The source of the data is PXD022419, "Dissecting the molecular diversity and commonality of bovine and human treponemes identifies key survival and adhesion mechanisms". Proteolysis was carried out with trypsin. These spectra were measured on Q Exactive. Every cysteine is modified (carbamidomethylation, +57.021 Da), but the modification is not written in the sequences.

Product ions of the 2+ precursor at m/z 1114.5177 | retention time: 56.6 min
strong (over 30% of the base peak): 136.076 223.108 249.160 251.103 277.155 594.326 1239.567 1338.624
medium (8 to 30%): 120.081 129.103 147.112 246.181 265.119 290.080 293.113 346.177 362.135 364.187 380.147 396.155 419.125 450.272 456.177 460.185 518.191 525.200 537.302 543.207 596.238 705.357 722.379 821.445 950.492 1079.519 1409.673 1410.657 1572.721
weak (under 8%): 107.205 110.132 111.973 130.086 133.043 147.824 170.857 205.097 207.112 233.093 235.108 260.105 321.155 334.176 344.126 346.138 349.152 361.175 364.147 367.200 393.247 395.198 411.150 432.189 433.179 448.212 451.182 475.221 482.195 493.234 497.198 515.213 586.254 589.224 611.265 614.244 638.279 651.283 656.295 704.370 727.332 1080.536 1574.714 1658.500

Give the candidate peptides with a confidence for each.
LYSYEYAVCEEVQGSGFVK
Probability correct: 0.99

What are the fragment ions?
120.081 immonium F
129.103 y1-H2O
130.086 y1-NH3
133.043 immonium C(cam)
136.076 immonium Y
147.112 y1
205.097 int GF
207.112 int YA-CO
223.108 int YS-CO
233.093 int YS-H2O
235.108 int YA
246.181 y2
249.160 a2
251.103 int YS
260.105 int VC
265.119 int YE-CO
277.155 b2
290.080 int CE
293.113 int YE
334.176 int YAV
346.138 int EYA-H2O
346.177 b3-H2O
349.152 int GSGF
362.135 int SYE-H2O
364.147 int EYA
364.187 b3
380.147 int SYE
393.247 y3
419.125 int CEE
450.272 y4
456.177 int YEY
460.185 int AVCE
518.191 int VCEE
537.302 y5
543.207 int YSYE
594.326 y6
638.279 b5-H2O
656.295 b5
704.370 y7-H2O
705.357 y7-NH3
722.379 y7
821.445 y8
950.492 y9
1079.519 y10
1239.567 y11
1338.624 y12
1409.673 y13
1572.721 y14

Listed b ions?
b2, b3 and b5.

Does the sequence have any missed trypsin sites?
None.

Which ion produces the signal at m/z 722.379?
That's y7 at m/z 722.379, in other words the last 7 residues (QGSGFVK), charge 1+.

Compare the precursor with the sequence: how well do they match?
The deviation from the calculated m/z of 1114.5144 is +2.9 ppm.